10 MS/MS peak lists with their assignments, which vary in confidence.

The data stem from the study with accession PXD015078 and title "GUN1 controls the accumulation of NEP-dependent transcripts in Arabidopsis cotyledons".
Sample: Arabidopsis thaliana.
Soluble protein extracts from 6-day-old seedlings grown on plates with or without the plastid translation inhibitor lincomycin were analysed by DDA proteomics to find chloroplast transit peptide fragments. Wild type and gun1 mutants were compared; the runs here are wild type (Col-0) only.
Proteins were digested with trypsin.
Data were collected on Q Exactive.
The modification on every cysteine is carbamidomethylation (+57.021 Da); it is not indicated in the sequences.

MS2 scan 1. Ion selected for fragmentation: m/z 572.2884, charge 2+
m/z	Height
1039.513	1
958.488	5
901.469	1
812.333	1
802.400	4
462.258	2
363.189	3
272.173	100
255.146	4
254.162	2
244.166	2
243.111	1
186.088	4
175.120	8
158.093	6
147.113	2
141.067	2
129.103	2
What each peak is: 129.10 = y1-H2O, 147.11 = y1, 158.09 = a2, 186.09 = b2, 243.11 = b3, 363.19 = y3, 462.26 = y4, 802.40 = y8, 901.47 = y9, 958.49 = y10
Suggested sequence: NAGVN(-17.03)GSVVSEK (prob. 0.70); else something unlisted (prob. 0.30)

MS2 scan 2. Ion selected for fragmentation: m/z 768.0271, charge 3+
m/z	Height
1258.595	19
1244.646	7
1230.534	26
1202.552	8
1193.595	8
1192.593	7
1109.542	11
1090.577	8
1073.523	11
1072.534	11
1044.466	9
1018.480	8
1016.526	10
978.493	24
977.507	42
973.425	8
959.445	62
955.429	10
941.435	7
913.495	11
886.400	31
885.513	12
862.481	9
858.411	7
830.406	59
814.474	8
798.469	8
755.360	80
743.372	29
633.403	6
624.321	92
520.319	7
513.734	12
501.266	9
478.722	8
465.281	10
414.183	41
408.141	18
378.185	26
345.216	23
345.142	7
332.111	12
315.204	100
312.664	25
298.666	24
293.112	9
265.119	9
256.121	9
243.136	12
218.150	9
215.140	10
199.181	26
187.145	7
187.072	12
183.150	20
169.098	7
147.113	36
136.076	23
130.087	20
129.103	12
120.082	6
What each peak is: nothing assigned
Suggested sequence: unidentified

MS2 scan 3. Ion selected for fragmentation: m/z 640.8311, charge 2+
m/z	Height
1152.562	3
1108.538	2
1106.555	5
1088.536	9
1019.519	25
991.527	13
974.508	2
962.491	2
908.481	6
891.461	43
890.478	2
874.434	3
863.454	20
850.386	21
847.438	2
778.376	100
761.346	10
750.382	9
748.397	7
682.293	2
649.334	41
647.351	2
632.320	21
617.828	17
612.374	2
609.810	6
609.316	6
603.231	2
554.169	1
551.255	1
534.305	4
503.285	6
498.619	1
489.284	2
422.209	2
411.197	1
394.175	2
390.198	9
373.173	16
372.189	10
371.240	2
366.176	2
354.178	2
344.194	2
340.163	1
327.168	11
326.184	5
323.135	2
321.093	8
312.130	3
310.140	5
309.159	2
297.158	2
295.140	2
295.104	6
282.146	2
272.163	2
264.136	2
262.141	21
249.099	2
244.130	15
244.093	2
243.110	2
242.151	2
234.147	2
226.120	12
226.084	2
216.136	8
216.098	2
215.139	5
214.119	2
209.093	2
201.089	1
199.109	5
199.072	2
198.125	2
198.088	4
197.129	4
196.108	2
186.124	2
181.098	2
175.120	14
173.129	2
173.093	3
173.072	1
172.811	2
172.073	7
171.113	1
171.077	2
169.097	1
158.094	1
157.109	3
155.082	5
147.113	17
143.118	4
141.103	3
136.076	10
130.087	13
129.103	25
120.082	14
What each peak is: 129.10 = y1-H2O, 130.09 = y1-NH3, 136.08 = immonium Y, 147.11 = y1, 197.13 = int. LT-H2O, 215.14 = int. LT, 216.10 = int. QS(+27.99)-CO, 226.08 = int. QS(+27.99)-H2O, 242.15 = int. IQ, 244.09 = int. QS(+27.99), 244.13 = y2-H2O, 262.14 = y2, 371.24 = b3, 372.19 = y3-H2O, 373.17 = y3-NH3, 390.20 = y3, 503.29 = y4, 534.31 = b4, 632.32 = y5, 649.33 = b5, 750.38 = a6, 761.35 = b6-NH3, 778.38 = b6, 874.43 = b7-NH3, 891.46 = b7, 991.53 = a8, 1019.52 = b8
Suggested sequence: RLTYDEIQS(+27.99)K (prob. 0.90)
Elemental formula: C55H89N15O20; Precursor error: +5.3 ppm

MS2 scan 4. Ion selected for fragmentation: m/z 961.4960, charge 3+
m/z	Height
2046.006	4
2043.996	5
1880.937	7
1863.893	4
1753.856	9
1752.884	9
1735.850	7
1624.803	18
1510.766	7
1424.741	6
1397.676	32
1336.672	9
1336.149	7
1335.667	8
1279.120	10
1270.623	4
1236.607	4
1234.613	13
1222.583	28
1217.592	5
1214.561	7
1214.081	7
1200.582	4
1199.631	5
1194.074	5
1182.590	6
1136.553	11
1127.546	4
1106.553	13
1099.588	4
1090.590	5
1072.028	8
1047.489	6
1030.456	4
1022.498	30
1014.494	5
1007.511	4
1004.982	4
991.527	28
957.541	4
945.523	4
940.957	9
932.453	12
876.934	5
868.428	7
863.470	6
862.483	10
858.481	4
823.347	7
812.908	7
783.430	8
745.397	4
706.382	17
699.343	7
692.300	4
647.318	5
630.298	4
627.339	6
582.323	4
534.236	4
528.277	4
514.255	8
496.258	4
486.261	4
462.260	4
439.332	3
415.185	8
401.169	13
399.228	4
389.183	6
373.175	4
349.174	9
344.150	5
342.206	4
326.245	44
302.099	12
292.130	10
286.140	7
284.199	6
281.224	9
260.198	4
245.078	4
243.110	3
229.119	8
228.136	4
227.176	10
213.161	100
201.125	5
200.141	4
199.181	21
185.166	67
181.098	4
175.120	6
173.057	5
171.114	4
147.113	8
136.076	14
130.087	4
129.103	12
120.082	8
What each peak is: 120.08 = immonium F, 129.10 = y1-H2O, 130.09 = y1-NH3, 136.08 = immonium Y, 147.11 = y1, 171.11 = int. LG, 173.06 = int. GD, 185.17 = a2, 199.18 = int. LL-CO, 200.14 = int. NI-CO, 201.13 = int. EV-CO, 213.16 = b2, 227.18 = int. LL, 228.14 = int. NI, 229.12 = int. EV, 243.11 = int. QN, 245.08 = int. DE, 284.20 = int. LLG, 286.14 = int. LGD, 292.13 = int. YQ, 302.10 = int. GDE, 326.25 = b3, 344.15 = int. DEV, 349.17 = y3, 399.23 = int. LLGD, 401.17 = int. GDEV, 415.19 = int. LGDE, 439.33 = b4, 462.26 = y4, 534.24 = int. YQQN, 699.34 = y11 2+, 706.38 = y6, 812.91 = y13 2+, 862.48 = y7, 868.43 = y14-NH3 2+, 876.93 = y14 2+, 932.45 = y15-NH3 2+, 940.96 = y15 2+, 991.53 = y8, 1022.50 = y16 2+, 1072.03 = y17 2+, 1106.55 = y9, 1127.55 = y18-H2O 2+, 1136.55 = y18 2+, 1194.07 = y19 2+, 1214.08 = y20-NH3 2+, 1217.59 = y10-NH3, 1222.58 = y20 2+, 1234.61 = y10, 1270.62 = y21-NH3 2+, 1279.12 = y21 2+, 1335.67 = y22 2+, 1397.68 = y11, 1510.77 = y12, 1624.80 = y13, 1735.85 = y14-NH3, 1752.88 = y14, 1863.89 = y15-NH3, 1880.94 = y15, 2044.00 = y16
Suggested sequence: LVLLGDEVYQQNIYQDERPFIS(+27.99)SK (prob. 0.45); else LVLLGDEVYQQNIYQDERPFISS(+27.99)K (prob. 0.45)
Too few site-determining ions to place the modification firmly.

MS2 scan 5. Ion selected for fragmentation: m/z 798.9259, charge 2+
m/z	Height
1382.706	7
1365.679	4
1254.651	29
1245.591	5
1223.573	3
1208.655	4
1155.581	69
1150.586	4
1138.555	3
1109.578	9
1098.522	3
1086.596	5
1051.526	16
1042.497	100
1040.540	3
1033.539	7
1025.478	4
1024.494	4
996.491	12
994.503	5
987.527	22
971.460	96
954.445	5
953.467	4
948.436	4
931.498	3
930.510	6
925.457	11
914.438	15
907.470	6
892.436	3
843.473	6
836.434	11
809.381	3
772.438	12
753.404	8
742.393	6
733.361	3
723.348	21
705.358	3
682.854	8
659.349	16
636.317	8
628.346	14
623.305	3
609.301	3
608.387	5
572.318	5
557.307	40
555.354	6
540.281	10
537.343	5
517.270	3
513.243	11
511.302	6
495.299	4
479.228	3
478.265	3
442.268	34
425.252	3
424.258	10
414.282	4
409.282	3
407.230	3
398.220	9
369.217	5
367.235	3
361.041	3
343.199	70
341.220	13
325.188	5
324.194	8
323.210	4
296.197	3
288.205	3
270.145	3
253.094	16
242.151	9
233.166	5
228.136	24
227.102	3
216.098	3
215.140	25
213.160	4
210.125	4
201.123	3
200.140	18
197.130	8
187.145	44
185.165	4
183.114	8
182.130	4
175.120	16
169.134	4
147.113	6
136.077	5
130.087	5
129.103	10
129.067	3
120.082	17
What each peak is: 129.07 = int. AG, 175.12 = y1, 185.17 = int. VL-CO, 187.15 = a2, 197.13 = b2-H2O, 200.14 = int. QV-CO, 213.16 = int. VL, 215.14 = b2, 228.14 = int. QV, 242.15 = int. IQ, 288.21 = y2, 325.19 = b3-H2O, 341.22 = int. IQV, 343.20 = b3, 424.26 = b4-H2O, 442.27 = b4, 513.24 = y11-NH3 2+, 537.34 = b5-H2O, 540.28 = y5-NH3, 555.35 = b5, 557.31 = y5, 628.35 = y6, 682.85 = y14-H2O 2+, 742.39 = y7, 914.44 = y9, 971.46 = y10, 1024.49 = y11-H2O, 1025.48 = y11-NH3, 1040.54 = b11, 1042.50 = y11, 1138.56 = y12-NH3, 1155.58 = y12, 1254.65 = y13, 1365.68 = y14-NH3, 1382.71 = y14
Suggested sequence: TIQVLAGDGNAPGS(+27.99)IR (prob. 0.85); else something unlisted (prob. 0.15)
Elemental formula: C67H113N21O24; Precursor error: +6.6 ppm

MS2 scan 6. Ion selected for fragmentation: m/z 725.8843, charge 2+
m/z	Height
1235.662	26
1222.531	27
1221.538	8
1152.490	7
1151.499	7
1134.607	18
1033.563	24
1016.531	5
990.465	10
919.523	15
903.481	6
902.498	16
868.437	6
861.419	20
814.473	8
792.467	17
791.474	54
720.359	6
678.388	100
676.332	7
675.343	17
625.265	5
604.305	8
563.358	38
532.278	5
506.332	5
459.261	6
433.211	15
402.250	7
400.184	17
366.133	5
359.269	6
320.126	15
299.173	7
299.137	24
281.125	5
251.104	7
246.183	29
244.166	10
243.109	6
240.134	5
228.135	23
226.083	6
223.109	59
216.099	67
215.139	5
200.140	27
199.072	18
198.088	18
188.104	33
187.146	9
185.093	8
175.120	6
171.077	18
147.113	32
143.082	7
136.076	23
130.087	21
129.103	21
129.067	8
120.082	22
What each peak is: 120.08 = immonium F, 129.10 = y1-H2O, 130.09 = y1-NH3, 147.11 = y1, 188.10 = a2, 198.09 = b2-H2O, 199.07 = b2-NH3, 216.10 = b2, 243.11 = int. NQ, 246.18 = y2, 299.14 = b3-H2O, 320.13 = int. N(+0.98)GF, 359.27 = y3, 400.18 = b4-H2O, 433.21 = int. IN(+0.98)GF, 506.33 = y4, 563.36 = y5, 678.39 = y6, 791.47 = y7, 902.50 = y8-NH3, 919.52 = y8, 1016.53 = y9-NH3, 1033.56 = y9, 1134.61 = y10, 1235.66 = y11
Suggested sequence: NTTTNQIN(+0.98)GFIVK (prob. 0.99)
Elemental formula: C63H103N17O22; Precursor error: +5.3 ppm

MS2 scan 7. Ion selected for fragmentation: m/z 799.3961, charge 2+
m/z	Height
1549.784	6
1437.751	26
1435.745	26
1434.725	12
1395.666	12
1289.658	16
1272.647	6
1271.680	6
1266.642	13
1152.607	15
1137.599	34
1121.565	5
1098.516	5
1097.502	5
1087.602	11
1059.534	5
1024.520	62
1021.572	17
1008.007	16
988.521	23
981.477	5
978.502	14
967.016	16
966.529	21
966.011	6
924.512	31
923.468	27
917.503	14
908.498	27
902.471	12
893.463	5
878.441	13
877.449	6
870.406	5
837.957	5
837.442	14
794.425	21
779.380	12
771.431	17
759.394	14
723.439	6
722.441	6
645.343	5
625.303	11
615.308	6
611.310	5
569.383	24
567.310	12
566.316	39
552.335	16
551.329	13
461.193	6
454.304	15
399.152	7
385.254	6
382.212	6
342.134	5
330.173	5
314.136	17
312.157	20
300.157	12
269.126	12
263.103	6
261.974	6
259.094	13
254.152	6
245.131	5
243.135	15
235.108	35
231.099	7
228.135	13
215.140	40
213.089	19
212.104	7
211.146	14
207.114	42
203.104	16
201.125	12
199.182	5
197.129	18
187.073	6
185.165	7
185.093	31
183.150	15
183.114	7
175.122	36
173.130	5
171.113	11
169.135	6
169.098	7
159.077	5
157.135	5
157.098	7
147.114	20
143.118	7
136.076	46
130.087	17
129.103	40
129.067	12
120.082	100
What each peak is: 120.08 = immonium F, 175.12 = y1, 185.09 = b2-H2O, 203.10 = b2, 314.14 = b3-H2O, 461.19 = b4, 566.32 = y4, 625.30 = y10-NH3 2+, 794.43 = y6, 923.47 = y7, 1024.52 = y8, 1137.60 = y9, 1266.64 = y10, 1395.67 = y11
Suggested sequence: TTEELTES(+27.99)IPFFR (prob. 0.90)
Elemental formula: C72H108N16O25; Precursor error: +6.6 ppm

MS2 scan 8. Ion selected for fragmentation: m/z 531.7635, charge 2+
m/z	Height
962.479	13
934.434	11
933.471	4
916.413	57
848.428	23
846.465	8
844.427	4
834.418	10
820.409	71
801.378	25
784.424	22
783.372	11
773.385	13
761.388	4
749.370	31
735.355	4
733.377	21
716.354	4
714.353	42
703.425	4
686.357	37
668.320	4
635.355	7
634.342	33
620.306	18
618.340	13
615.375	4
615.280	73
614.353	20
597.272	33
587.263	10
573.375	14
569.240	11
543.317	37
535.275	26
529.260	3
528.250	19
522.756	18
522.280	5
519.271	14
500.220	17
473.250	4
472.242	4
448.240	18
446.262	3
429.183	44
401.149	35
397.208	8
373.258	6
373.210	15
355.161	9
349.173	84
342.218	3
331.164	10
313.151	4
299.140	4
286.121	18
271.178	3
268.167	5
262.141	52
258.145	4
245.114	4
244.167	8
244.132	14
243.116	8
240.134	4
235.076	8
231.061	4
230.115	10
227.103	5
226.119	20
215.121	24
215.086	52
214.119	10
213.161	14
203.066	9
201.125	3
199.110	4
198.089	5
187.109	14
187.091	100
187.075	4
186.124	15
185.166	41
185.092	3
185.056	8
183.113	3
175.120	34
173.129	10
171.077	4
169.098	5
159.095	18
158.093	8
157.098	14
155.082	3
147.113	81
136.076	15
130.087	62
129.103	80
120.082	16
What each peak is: nothing assigned
Suggested sequence: unknown

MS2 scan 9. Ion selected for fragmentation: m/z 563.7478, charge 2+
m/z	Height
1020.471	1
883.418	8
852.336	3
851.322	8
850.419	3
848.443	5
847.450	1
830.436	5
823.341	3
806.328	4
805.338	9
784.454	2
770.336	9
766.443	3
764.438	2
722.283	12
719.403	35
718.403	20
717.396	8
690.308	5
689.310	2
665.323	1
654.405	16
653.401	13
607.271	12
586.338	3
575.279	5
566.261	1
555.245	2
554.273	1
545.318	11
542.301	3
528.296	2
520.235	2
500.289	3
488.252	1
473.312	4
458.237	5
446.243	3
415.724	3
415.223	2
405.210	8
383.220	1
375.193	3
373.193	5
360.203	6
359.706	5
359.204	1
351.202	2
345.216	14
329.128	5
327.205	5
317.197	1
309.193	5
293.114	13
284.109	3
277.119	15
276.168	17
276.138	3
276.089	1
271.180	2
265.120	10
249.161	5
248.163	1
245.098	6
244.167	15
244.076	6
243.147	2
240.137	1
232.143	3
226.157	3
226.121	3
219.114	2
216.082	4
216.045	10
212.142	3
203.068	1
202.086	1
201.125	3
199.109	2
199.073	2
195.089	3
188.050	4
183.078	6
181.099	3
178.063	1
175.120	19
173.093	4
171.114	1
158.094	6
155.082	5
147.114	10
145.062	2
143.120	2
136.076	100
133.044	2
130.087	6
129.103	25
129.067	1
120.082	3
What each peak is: nothing assigned
Suggested sequence: not identified

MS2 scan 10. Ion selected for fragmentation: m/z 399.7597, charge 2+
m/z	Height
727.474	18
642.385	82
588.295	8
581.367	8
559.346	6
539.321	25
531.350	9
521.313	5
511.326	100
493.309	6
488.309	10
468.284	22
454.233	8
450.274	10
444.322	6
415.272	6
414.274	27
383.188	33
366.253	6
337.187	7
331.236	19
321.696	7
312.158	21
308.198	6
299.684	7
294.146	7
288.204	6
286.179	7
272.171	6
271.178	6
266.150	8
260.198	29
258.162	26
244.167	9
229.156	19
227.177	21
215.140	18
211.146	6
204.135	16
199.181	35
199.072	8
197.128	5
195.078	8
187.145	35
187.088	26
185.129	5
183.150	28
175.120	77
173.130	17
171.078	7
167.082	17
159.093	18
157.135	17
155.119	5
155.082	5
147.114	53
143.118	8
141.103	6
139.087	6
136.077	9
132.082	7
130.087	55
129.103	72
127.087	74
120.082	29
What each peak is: 129.10 = y1-H2O, 130.09 = y1-NH3, 147.11 = y1, 157.14 = a2, 185.13 = b2, 260.20 = y2, 331.24 = y3, 337.19 = b4-H2O, 444.32 = y4, 450.27 = b5-H2O, 468.28 = b5, 511.33 = a6, 521.31 = b6-H2O, 531.35 = y5, 539.32 = b6, 727.47 = y7
Suggested sequence: ALT(-18.01)SLALK (prob. 0.75); else ALTS(-18.01)LALK (prob. 0.15)
Too few site-determining ions to place the modification firmly.